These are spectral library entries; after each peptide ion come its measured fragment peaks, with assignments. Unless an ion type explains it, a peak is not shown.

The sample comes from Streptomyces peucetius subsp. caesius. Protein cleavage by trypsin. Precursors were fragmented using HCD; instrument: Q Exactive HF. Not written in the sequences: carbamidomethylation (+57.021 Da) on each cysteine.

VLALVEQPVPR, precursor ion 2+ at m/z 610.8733
86.097/999 <Imm-L/I>
101.071/100 <Imm-Q>
102.056/90 <Imm-E>
157.134/132 <internal LA-CO>
158.092/200 <y1-NH3>
169.134/155 <internal PV-CO>
175.119/341 <y1>
185.129/316 <internal LA>
185.165/867 <a2>
197.129/79 <internal PV>
201.123/83 <internal VE-CO>
213.160/821 <b2>
229.119/79 <internal VE>
255.147/118 <y2-NH3>
272.171/234 <y2>
284.197/684 <b3>
298.212/133 <internal LAL>
369.288/95 <a4>
397.282/124 <b4>
468.292/418 <y4>
579.327/85 <y5-NH3>
596.353/282 <y5>
708.376/68 <y6-NH3>
725.396/620 <y6>
824.462/654 <y7>
937.543/306 <y8>
1008.586/503 <y9>
Confidence: 99%